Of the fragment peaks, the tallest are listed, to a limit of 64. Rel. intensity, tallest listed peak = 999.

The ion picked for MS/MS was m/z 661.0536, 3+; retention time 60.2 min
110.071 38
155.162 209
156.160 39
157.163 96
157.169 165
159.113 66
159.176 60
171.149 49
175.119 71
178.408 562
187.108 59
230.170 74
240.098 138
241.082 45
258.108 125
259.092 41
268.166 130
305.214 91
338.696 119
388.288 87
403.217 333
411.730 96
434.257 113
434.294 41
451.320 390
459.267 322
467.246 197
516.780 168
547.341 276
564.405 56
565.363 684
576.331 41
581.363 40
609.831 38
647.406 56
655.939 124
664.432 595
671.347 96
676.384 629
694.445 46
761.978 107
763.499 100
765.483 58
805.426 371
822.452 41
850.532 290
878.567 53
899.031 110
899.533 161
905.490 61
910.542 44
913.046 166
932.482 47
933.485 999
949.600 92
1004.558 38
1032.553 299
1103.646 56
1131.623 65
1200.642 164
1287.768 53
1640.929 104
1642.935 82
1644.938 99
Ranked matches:
1. (+304.21)-ELEEQVVSVVNK(+304.21) (secure)
Modifications: a TMTpro tag on the N-terminus and a TMTpro tag on K12 | Calculated monoisotopic mass: 1980.1389 Da | Explained intensity: 57% | Backbone bonds with an ion: 11 of 11 | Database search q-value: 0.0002 | Source protein: Trafficking protein particle complex subunit 8 (TRAPPC8, Q9Y2L5) | Organism: Homo sapiens | Observed mass: 1980.139 Da | Order not fixed by the main ion series: none
Annotated peaks: b5 933.485 | y2 565.363 | b3 676.384 | y3 664.432 | y1 451.320 | b4 805.426 | b6 1032.553 | y5 850.532 | b2 547.341 | b8-H2O 1200.642 | int(EQ-H2O) 240.098 | int(EQ) 258.108 | b1 434.257 | y4 763.499 | y6 949.600 | whole tag 305.214 | int(VS-CO) 159.113 | b7 1131.623 | a5 905.490 | int(VS) 187.108 | y3-NH3 647.406 | y9-H2O 1287.768 | int(EE-H2O) 241.082 | y1-NH3 434.294 | int(EE) 259.092 | a6 1004.558

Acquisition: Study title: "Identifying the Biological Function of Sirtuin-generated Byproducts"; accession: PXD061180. The sample was prepared from Homo sapiens. Conditions of this sample: strain: HCT116; material: cell lysate; extract: soluble fraction after 48-58 °C heat gradient; multiplexed treatments: water control, O-acetyl-ADP-ribose, ADP-ribose, nicotinamide, NAD, AMP (1 mM each). The enzyme used for digestion was trypsin. Peptides were fragmented with HCD and the spectra were recorded on Orbitrap Fusion Lumos.